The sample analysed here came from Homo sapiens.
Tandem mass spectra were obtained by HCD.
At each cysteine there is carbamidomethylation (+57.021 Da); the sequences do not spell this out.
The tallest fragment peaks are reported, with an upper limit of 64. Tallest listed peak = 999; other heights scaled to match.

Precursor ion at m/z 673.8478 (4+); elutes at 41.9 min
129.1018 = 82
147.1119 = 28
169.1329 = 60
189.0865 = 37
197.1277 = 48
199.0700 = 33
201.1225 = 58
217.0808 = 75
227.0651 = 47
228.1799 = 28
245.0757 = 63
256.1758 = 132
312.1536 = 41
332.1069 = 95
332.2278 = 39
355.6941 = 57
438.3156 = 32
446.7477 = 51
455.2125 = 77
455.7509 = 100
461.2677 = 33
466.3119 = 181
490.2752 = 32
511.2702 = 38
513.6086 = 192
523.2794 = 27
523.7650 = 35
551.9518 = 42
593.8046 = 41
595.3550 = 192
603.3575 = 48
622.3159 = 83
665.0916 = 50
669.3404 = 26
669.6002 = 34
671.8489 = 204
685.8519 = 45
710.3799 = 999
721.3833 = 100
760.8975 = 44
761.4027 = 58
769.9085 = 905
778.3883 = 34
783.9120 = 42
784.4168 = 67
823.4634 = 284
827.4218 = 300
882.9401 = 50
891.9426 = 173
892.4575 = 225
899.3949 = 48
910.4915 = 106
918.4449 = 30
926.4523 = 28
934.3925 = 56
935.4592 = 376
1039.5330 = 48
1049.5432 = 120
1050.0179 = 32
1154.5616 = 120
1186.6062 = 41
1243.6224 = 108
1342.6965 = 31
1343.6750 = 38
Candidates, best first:
1. RVPLEDLSEDPVVGHLGTSTEEGKK (confidence 0.99)
PTMs: none; Molecular formula: C115H190N32O42; Calculated monoisotopic mass: 2691.3715 Da; Precursor mass error: -3.5 ppm; Bonds covered: 17 of 24; Source protein: tRNA (guanine-N(7)-)-methyltransferase (METTL1, Q9UBP6); Location: 219-243; Organism: Homo sapiens; Observed mass: 2691.362 Da; Stretches of unproven order: R1-V2, P3-L4, L16-T18, S19-E21, G23-K24
Fragment ions:
147.1119 → y(1)
332.2278 → y(3)
461.2677 → y(4)
778.3883 → y(7)
1049.5432 → y(10)
1186.6062 → y(11)
593.8046 → y(11)²⁺
1243.6224 → y(12)
622.3159 → y(12)²⁺
1342.6965 → y(13)
671.8489 → y(13)²⁺
721.3833 → y(14)²⁺
769.9085 → y(15)²⁺
513.6086 → y(15)³⁺
827.4218 → y(16)²⁺
551.9518 → y(16)³⁺
891.9426 → y(17)²⁺
935.4592 → y(18)²⁺
256.1758 → b(2)
466.3119 → b(4)
595.3550 → b(5)
710.3799 → b(6)
355.6941 → b(6)²⁺
823.4634 → b(7)
910.4915 → b(8)
455.7509 → b(8)²⁺
1039.5330 → b(9)
1154.5616 → b(10)
129.1018 → y(1)-H2O
918.4449 → y(9)-H2O
760.8975 → y(15)-H2O²⁺
761.4027 → y(15)-NH3²⁺
882.9401 → y(17)-H2O²⁺
926.4523 → y(18)-H2O²⁺
446.7477 → b(8)-H2O²⁺
511.2702 → b(9)-H2O²⁺
228.1799 → a(2)
438.3156 → a(4)
669.3404 → prec-H2O⁴⁺
169.1329 → int VP-CO
189.0865 → int TS
197.1277 → int VP
199.0700 → int SE-H2O
201.1225 → int LS
217.0808 → int SE
227.0651 → int ED-H2O
245.0757 → int ED
312.1536 → int DPV
332.1069 → int SED
455.2125 → int PLED
490.2752 → int PVVGH
603.3575 → int PVVGHL